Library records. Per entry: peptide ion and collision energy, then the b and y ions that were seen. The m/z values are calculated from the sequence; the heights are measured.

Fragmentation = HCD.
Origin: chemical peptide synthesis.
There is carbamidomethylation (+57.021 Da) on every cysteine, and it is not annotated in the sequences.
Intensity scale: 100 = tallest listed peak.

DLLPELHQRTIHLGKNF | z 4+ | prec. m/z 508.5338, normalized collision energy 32
166.086[15] "y1"
229.118[41] "b2"
280.129[6] "y2"
289.668[1] "y5++"
342.202[4] "b3"
358.198[3] "y6++"
408.224[1] "y3"
450.918[1] "y11+++"
465.246[4] "y4"
488.613[4] "y12+++"
531.627[3] "y13+++"
543.314[5] "y9++"
563.978[100] "y14+++"
578.330[3] "y5"
601.672[17] "y15+++"
607.344[4] "y10++"
658.870[1] "b11++"
675.873[8] "y11++"
715.389[3] "y6"
732.415[9] "y12++"
796.936[8] "y13++"
828.473[1] "y7"
845.463[6] "y14++"

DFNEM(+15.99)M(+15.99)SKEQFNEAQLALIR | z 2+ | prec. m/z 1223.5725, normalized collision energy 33
175.119[100] "y1"
263.103[26] "b2"
288.203[45] "y2"
377.146[25] "b3"
401.287[36] "y3"
472.324[69] "y4"
506.188[41] "b4"
585.408[53] "y5"
784.504[57] "y7"
913.547[25] "y8"
1027.589[68] "y9"
1174.658[79] "y10"
1302.716[74] "y11"
1431.759[60] "y12"

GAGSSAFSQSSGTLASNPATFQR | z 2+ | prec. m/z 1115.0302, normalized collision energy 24
175.119[14] "y1"
273.119[2] "b4"
303.178[19] "y2"
360.151[2] "b5"
431.188[7] "b6"
450.246[24] "y3"
551.294[22] "y4"
578.257[16] "b7"
622.331[5] "y5"
665.289[8] "b8"
719.383[100] "y6"
793.348[14] "b9"
826.405[2] "y16++"
833.426[29] "y7"
880.380[11] "b10"
899.940[5] "y17++"
920.458[54] "y8"
935.458[4] "y18++"
967.412[7] "b11"
978.974[4] "y19++"
991.496[58] "y9"
1022.490[2] "y20++"
1024.433[4] "b12"
1051.001[7] "y21++"
1104.580[24] "y10"
1125.481[7] "b13"
1205.627[11] "y11"
1238.565[11] "b14"
1262.649[29] "y12"
1309.602[13] "b15"
1349.681[27] "y13"
1396.634[6] "b16"
1436.713[39] "y14"
1510.677[17] "b17"
1564.771[15] "y15"
1651.803[29] "y16"
1678.767[4] "b19"
1779.814[3] "b20"
1798.872[9] "y17"
1869.909[2] "y18"
1926.883[2] "b21"

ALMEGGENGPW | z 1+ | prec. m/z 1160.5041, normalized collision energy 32
185.128[7] "b2"
205.097[3] "y1"
302.150[100] "y2"
316.169[7] "b3"
359.171[28] "y3"
445.212[7] "b4"
473.214[6] "y4"
502.233[3] "b5"
559.254[6] "b6"
659.278[3] "y6"
688.297[16] "b7"
716.300[7] "y7"
802.340[5] "b8"
845.342[4] "y8"
859.361[18] "b9"
976.383[4] "y9"

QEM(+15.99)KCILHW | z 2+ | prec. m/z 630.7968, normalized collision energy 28
205.097[33] "y1"
258.108[16] "b2"
342.156[100] "y2"
405.144[7] "b3"
455.240[16] "y3"
502.246[21] "y7++"
528.752[66] "b8++"
566.768[5] "y8++"
568.324[10] "y4"
728.355[28] "y5"
806.354[7] "b6"
856.450[16] "y6"
919.438[22] "b7"
1003.485[20] "y7"
1056.496[7] "b8"
1132.528[3] "y8"

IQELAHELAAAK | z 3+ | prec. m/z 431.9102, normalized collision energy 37
147.113[100] "y1"
218.150[72] "y2"
242.150[20] "b2"
289.187[37] "y3"
346.690[2] "b6++"
360.224[37] "y4"
370.208[61] "y7++"
371.193[18] "b3"
405.727[23] "y8++"
411.211[7] "b7++"
462.269[6] "y9++"
473.308[40] "y5"
526.790[2] "y10++"
555.314[1] "b5"
602.351[46] "y6"
739.410[30] "y7"
810.447[20] "y8"
821.415[7] "b7"
923.531[6] "y9"
934.499[2] "b8"
1005.536[1] "b9"

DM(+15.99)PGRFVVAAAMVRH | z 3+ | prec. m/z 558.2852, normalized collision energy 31
156.077[50] "y1"
263.070[23] "b2"
271.647[4] "y4++"
287.126[1] "b5++"
307.166[8] "y5++"
312.178[5] "y2"
342.684[8] "y6++"
360.660[3] "b6++"
378.203[9] "y7++"
410.195[15] "b7++"
411.246[15] "y3"
427.737[6] "y8++"
459.729[14] "b8++"
477.271[1] "y9++"
495.247[14] "b9++"
530.766[6] "b10++"
542.287[27] "y4"
573.245[1] "b5"
613.324[35] "y5"
628.856[3] "y11++"
684.361[31] "y6"
705.893[100] "y13++"
720.313[5] "b6"
755.398[33] "y7"
759.389[11] "b14++"
819.382[16] "b7"
854.466[11] "y8"
918.450[9] "b8"
989.487[6] "b9"
1060.524[3] "b10"
1131.562[2] "b11"

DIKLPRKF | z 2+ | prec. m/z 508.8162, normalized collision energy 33
166.086[35] "y1"
229.118[11] "b2"
294.181[6] "y2"
330.713[1] "y5++"
357.213[5] "b3"
394.761[58] "y6++"
426.277[4] "b7++"
450.282[2] "y3"
451.303[30] "y7++"
470.297[16] "b4"
547.335[100] "y4"
660.419[67] "y5"
788.514[40] "y6"

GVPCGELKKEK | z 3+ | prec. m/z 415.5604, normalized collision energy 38
147.113[57] "y1"
157.097[87] "b2"
266.676[3] "y4++"
276.155[68] "y2"
323.218[22] "y5++"
404.250[100] "y3"
414.181[4] "b4"
416.250[14] "y7++"
496.266[73] "y8++"
532.345[61] "y4"
544.792[45] "y9++"
645.429[39] "y5"
774.472[11] "y6"
831.493[62] "y7"
991.524[71] "y8"

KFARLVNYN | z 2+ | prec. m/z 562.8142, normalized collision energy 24
133.061[22] "y1"
276.171[5] "b2"
296.124[26] "y2"
410.167[12] "y3"
415.256[15] "b7++"
496.787[100] "b8++"
498.767[1] "y8++"
503.309[2] "b4"
616.393[5] "b5"
715.461[23] "b6"
778.421[2] "y6"
829.504[23] "b7"
849.458[21] "y7"
992.568[13] "b8"
996.526[38] "y8"

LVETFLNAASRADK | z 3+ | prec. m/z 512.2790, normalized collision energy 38
147.113[18] "y1"
213.160[37] "b2"
262.140[6] "y2"
324.177[2] "y6++"
333.177[4] "y3"
342.202[3] "b3"
359.696[5] "y7++"
416.717[12] "y8++"
443.250[1] "b4"
473.259[16] "y9++"
489.278[5] "y4"
546.793[10] "y10++"
576.310[25] "y5"
597.317[9] "y11++"
647.347[50] "y6"
661.839[7] "y12++"
711.373[3] "y13++"
718.384[53] "y7"
832.427[100] "y8"
945.511[45] "y9"
1092.580[14] "y10"
1193.627[5] "y11"

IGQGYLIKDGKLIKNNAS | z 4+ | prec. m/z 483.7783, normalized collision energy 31
106.050[36] "y1"
171.113[31] "b2"
177.087[10] "y2"
291.130[2] "y3"
299.171[7] "b3"
356.193[3] "b4"
380.222[4] "y7++"
405.173[4] "y4"
472.780[35] "y9++"
519.256[8] "b5"
530.293[10] "y10++"
533.268[39] "y5"
545.314[18] "y15+++"
547.994[4] "b15+++"
587.335[16] "b11++"
588.000[11] "y16+++"
594.341[34] "y11++"
607.007[73] "y17+++"
632.340[8] "b6"
643.877[6] "b12++"
646.352[37] "y6"
650.883[35] "y12++"
707.425[40] "y13++"
759.436[25] "y7"
788.956[16] "y14++"
817.467[100] "y15++"
944.552[5] "y9"
1059.579[8] "y10"
1187.674[4] "y11"